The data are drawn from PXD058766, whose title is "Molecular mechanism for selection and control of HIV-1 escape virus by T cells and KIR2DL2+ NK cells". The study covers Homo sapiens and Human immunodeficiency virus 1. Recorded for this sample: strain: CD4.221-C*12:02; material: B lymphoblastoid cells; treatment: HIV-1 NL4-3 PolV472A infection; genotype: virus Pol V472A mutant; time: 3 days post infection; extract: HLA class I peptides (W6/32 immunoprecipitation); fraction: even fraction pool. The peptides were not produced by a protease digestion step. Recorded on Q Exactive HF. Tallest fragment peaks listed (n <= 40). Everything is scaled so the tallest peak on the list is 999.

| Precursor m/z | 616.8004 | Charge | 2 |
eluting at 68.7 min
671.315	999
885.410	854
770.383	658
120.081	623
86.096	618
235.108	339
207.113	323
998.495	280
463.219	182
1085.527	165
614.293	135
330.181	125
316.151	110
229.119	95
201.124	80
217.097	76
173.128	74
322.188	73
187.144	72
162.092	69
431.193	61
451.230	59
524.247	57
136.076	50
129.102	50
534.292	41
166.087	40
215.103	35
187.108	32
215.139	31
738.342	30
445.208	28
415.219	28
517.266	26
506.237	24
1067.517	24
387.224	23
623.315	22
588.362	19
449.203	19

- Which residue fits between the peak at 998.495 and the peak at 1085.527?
  The peaks are 87.032 apart, matching serine (S) with residue mass 87.032.

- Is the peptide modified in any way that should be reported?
  Modifications to report: none.

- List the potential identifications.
  FSIDVGYERF
Confidence: 99%
Close rivals: nothing close

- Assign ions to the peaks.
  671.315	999 y5
885.410	854 y7
770.383	658 y6
120.081	623 F immonium
86.096	618 L/I immonium
235.108	339 b2
207.113	323 a2
998.495	280 y8
463.219	182 b4
1085.527	165 y9
614.293	135 y4
330.181	125 b3-H2O
316.151	110 internal SID
229.119	95 internal ID
201.124	80 internal SI
217.097	76 b2-H2O
173.128	74 internal SI-CO
322.188	73 y2
187.144	72 unknown
162.092	69 unknown
431.193	61 unknown
451.230	59 y3
524.247	57 unknown
136.076	50 Y immonium
129.102	50 unknown
534.292	41 unknown
166.087	40 y1
215.103	35 internal DV
187.108	32 internal DV-CO
215.139	31 unknown
738.342	30 unknown
445.208	28 b4-H2O
415.219	28 internal SIDV
517.266	26 unknown
506.237	24 internal GYER
1067.517	24 b9
387.224	23 unknown
623.315	22 unknown
588.362	19 unknown
449.203	19 internal VGYE

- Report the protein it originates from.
  Actin-related protein 3 (ACTR3, P61158, Homo sapiens), residues 267 to 276.

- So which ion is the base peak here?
  The peak at m/z 671.315 is y5: the last 5 residues (GYERF), charge 1+.

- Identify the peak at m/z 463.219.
  m/z 463.219 is b4: the first 4 residues (FSID), charge 1+.